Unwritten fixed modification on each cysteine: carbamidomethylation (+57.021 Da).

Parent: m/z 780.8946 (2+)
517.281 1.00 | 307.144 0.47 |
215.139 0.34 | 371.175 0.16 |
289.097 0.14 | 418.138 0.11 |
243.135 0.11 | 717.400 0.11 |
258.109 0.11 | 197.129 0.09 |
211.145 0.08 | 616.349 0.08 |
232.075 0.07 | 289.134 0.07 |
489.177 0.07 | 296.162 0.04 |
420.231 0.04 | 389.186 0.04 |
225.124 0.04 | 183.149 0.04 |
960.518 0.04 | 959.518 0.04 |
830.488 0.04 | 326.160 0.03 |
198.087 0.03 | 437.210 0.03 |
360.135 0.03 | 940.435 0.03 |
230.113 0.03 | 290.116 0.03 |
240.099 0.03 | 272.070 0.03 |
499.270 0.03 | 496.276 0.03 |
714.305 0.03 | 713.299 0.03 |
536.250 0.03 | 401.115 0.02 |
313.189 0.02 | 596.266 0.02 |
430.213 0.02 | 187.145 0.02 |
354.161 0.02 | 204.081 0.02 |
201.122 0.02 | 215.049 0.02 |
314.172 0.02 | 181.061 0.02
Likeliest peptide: ELACQEITVPLCK
Conf.: confident, 99%
Mods: only the fixed ones
Calculated mass: 1559.7688 Da
Explained intensity: 89%
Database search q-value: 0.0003
Protein: Frizzled-8 (FZD8, Q9H461)
Protein positions: 32-44
Protein's organism: Homo sapiens
Precursor neutral mass: 1559.775 Da
Residues the ladder does not order: E1-L2, C4-Q5, C12-K13
Assigned peaks:
ion	m/z
y2	307.144
y3	420.231
y4	517.281
y5	616.349
y6	717.400
y7	830.488
y8	959.518
b2	243.135
b3	314.172
y2-H2O	289.134
y2-NH3	290.116
y4-H2O	499.270
b2-H2O	225.124
b3-H2O	296.162
b6-H2O	713.299
a2	215.139
PL-CO internal	183.149
VP internal	197.129
TV internal	201.122
AC-CO internal	204.081
PL internal	211.145
QE-CO internal	230.113
AC internal	232.075
QE-H2O internal	240.099
QE internal	258.109
CQ internal	289.097
ACQ internal	360.135
PLC internal	371.175
CQE internal	418.138
ACQE internal	489.177
y8 13C	960.518

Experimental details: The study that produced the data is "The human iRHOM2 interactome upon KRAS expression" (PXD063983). The sample was sourced from Homo sapiens. The proteins underwent trypsin digestion. The fragmentation method was HCD, and the measurements were made on Q Exactive.